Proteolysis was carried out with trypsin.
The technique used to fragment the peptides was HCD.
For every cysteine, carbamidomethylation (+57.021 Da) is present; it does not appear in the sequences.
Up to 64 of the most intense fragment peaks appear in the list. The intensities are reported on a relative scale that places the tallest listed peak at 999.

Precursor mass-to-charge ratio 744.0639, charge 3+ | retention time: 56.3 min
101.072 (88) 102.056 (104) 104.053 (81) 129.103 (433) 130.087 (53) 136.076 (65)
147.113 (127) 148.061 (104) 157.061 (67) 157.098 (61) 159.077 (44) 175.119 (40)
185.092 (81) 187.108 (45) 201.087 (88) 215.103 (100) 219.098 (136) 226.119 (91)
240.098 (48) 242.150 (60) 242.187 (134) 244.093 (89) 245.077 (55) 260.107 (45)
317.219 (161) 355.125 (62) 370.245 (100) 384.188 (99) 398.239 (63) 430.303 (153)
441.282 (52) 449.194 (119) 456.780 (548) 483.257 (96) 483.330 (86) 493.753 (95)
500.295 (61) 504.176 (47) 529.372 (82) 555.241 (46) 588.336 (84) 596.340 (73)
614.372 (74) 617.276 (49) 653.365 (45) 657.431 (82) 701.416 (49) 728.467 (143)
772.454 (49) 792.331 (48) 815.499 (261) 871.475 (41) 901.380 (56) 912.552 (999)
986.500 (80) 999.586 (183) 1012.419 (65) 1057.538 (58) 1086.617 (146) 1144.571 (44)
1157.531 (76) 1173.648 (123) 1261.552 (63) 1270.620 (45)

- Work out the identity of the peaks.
  immonium Q = 101.072; immonium E = 102.056; immonium M = 104.053; y1-H2O = 129.103; y1-NH3 = 130.087; y1 = 147.113; internal SP-CO = 157.098; internal AS = 159.077; internal SP = 185.092; internal QL = 242.150; b2 = 242.187; internal QD = 244.093; y3 = 317.219; b3 = 370.245; internal PSAQ = 384.188; internal QVIG = 398.239; y4 = 430.303; y9++ = 456.780; internal PSAQV = 483.257; b4 = 483.330; b8++ = 493.753; y10++ = 500.295; internal MEQD = 504.176; y5 = 529.372; internal PSAQVI = 596.340; b5 = 614.372; y6 = 657.431; y7 = 728.467; y8 = 815.499; b7 = 871.475; y9 = 912.552; b8 = 986.500; y10 = 999.586; b9 = 1057.538; y11 = 1086.617; b10 = 1144.571; y12 = 1173.648

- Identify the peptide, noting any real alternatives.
  LKQLMEQDASSSPSAQVIGLK, high

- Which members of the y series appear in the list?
  y1, y3, y4, y5, y6, y7, y8, y9, y10, y11 and y12.

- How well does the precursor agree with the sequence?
  Theory gives m/z 744.0631; the error is then +1.1 ppm.

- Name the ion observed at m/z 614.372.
  mz=614.372; ion=b5; description=the first 5 residues (LKQLM), charge 1+

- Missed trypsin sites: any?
  Yes, 1: after K2.